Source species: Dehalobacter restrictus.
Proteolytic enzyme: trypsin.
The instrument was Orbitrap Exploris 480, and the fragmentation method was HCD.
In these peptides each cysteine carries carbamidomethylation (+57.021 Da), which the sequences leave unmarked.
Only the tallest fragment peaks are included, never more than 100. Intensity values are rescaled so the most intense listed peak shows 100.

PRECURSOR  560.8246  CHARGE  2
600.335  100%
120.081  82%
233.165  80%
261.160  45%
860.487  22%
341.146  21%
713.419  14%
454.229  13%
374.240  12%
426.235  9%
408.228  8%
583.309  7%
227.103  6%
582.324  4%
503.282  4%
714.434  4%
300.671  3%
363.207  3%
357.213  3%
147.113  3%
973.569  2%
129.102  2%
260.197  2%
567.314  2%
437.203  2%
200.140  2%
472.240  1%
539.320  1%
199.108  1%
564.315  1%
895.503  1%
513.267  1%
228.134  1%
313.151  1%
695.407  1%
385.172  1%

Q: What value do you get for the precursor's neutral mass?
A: First m/z − 1.00728, then × 2: 1119.635 Da.

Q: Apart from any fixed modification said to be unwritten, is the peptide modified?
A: Modifications to report: none.

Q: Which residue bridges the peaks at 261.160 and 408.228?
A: Observed difference: 147.068. Matching residue: phenylalanine (F). Residue mass: 147.068.

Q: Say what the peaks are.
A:
147.113	y1
260.197	y2
374.240	y3
503.282	y4
600.335	y5
300.671	y5++
713.419	y6
357.213	y6++
860.487	y7
973.569	y8
261.160	b2
408.228	b3
129.102	y1-H2O
582.324	y5-H2O
583.309	y5-NH3
695.407	y6-H2O
233.165	a2
199.108	int(PE-CO)
200.140	int(NL-CO)
227.103	int(PE)
228.134	int(NL)
341.146	int(PEN)
454.229	int(IPEN)
120.081	imm(F)

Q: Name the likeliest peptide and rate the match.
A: FLFIPENLK
Match confidence: secure